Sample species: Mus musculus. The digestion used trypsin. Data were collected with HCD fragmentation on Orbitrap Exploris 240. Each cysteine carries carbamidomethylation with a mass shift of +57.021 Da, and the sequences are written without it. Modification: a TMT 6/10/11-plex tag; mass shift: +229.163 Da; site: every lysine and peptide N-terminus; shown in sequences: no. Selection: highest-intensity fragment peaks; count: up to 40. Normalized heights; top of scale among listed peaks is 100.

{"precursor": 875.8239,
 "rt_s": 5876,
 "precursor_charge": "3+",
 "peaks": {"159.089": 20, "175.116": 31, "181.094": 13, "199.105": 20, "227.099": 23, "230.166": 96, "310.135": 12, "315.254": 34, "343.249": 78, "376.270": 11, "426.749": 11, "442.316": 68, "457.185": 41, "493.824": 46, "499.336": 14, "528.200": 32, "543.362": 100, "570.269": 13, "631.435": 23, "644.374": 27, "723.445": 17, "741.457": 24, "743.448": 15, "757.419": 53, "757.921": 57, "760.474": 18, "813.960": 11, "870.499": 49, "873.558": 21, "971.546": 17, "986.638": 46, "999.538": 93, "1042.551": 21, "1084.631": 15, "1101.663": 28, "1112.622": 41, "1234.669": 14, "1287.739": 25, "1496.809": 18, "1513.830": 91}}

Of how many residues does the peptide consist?
Residue count: 18.

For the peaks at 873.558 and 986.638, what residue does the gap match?
With a residue mass of 113.084, leucine or isoleucine (L/I) matches the gap of 113.080.

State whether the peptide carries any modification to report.
No, none to report.

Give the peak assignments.
- b3, 543.362
- tag ion, 230.166
- b7, 999.538
- y10, 1513.830
- b1, 343.249
- b2, 442.316
- y10(2+) isotope, 757.921
- y10(2+), 757.419
- b6, 870.499
- y6, 986.638
- y6(2+), 493.824
- PTEE internal, 457.185
- b8, 1112.622
- a1, 315.254
- PEWD internal, 528.200
- y1, 175.116
- y7, 1101.663
- y8(2+), 644.374
- y8, 1287.739
- b5, 741.457
- y3, 631.435
- PE internal, 227.099
- y5, 873.558
- TP internal, 199.105
- immonium W, 159.089
- y4, 760.474
- y10-17, 1496.809
- b5-18, 723.445
- a7, 971.546
- y7-17, 1084.631
- y4-17, 743.448
- TP-18 internal, 181.094
- PTEEL internal, 570.269
- y11(2+), 813.960

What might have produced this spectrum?
LVTPTEELPEWDIIEVKR - 99%

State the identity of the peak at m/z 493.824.
m/z 493.824 is assigned as y6(2+), that is, the last 6 residues (IIEVKR), charge 2+.